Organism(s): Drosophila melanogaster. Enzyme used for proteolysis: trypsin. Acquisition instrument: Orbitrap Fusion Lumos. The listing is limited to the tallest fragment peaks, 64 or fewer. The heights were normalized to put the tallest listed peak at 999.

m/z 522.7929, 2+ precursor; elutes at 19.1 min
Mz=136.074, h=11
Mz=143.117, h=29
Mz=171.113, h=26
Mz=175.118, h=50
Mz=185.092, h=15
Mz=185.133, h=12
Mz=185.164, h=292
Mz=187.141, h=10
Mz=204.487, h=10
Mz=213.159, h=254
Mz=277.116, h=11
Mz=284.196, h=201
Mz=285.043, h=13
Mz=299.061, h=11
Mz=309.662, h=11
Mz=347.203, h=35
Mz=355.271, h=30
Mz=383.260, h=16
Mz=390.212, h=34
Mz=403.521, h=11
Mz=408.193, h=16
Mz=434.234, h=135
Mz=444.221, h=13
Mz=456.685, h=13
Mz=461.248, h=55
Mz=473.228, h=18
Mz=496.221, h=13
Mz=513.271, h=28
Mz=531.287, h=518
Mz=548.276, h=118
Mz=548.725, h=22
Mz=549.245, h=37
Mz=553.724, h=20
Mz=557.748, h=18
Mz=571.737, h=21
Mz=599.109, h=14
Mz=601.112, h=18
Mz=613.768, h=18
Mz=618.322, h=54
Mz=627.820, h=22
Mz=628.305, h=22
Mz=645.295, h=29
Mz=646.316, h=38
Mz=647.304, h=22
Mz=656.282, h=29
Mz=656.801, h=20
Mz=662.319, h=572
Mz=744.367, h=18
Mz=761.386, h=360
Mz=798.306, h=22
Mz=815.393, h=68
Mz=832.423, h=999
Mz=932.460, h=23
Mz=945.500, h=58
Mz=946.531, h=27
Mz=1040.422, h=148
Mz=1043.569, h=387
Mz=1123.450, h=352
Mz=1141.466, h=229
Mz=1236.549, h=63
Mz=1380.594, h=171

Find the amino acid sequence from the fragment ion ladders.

Precursor m/z = 522.7929, charge = 2+, neutral mass = 1043.571 Da.

The y ions, taken from the C-terminus, build up from water plus a proton (19.018):
y1 175.118: +156.100 = R
y3 390.212: +215.094 = possibly N + T, or Q + S
y4 461.248: +71.036 = A
y5 548.276: +87.028 = S
y6 662.319: +114.043 = N
y7 761.386: +99.067 = V
y8 832.423: +71.037 = A
y9 945.500: +113.077 = L/I
Spacing between the final y ion and MH+: 99.08 = V

b ladder as read from the N-terminus, with a proton (1.007) as the base:
b2 213.159: +212.152 = possibly L/I + V
b3 284.196: +71.037 = A
b4 383.260: +99.064 = V

Reading, N- to C-terminus: VLAVNSA[215.094]R (unresolved stretches are given as masses). L = Leu or Ile.

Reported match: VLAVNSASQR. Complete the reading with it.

- SQ: calculated 215.091, observed 215.094
Peptide mass: 1043.572 Da (calculated).

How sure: secure
Peak annotations:
  143.117 internal-AV-CO
  171.113 internal-AV
  175.118 y_1+
  185.164 a_2+
  213.159 b_2+
  284.196 b_3+
  355.271 a_4+
  383.260 b_4+
  390.212 y_3+
  444.221 y_4-NH3+
  461.248 y_4+
  548.276 y_5+
  645.295 y_6-NH3+
  662.319 y_6+
  744.367 y_7-NH3+
  761.386 y_7+
  815.393 y_8-NH3+
  832.423 y_8+
  945.500 y_9+
Likely interfering peptide: SSSDHHFNQTIGSASPSTAR (4+, m/z 522.49): y_3+ 347.203, y_4+ 434.234, y_5+ 531.287, y_6+ 618.322, b_10+ 1141.466